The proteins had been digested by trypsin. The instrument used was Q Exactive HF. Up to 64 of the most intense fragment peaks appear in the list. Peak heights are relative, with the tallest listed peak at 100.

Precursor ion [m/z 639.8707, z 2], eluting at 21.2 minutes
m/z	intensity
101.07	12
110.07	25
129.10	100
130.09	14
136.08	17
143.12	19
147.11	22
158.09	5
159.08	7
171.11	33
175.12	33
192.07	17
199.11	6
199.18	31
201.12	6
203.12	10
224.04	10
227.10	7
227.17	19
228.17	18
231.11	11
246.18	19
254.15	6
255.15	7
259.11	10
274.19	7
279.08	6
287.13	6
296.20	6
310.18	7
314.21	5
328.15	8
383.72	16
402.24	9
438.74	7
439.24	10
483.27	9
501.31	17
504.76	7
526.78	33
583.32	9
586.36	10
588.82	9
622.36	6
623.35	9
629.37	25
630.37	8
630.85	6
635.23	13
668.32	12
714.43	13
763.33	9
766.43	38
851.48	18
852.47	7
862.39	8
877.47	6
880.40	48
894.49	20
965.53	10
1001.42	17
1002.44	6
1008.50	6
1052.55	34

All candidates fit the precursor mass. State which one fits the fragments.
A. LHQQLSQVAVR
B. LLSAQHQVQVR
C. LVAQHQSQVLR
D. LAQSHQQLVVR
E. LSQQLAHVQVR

Candidate B.

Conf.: 0.90
Assigned peaks: y6 766.43 | y9 1052.55 | y9++ 526.78 | y1 175.12 | a2 199.18 | imm(H) 110.07 | y5 629.37 | y7 894.49 | b2 227.17 | y4 501.31 | y6++ 383.72 | imm(Q) 101.07 | y7-NH3++ 439.24 | y8 965.53 | y3 402.24 | y10++ 583.32 | y8++ 483.27 | y2 274.19 | internal SAQ 287.13 | b3-H2O 296.20 | y7-NH3 877.47 | prec-H2O++ 630.85 | y1-NH3 158.09 | b3 314.21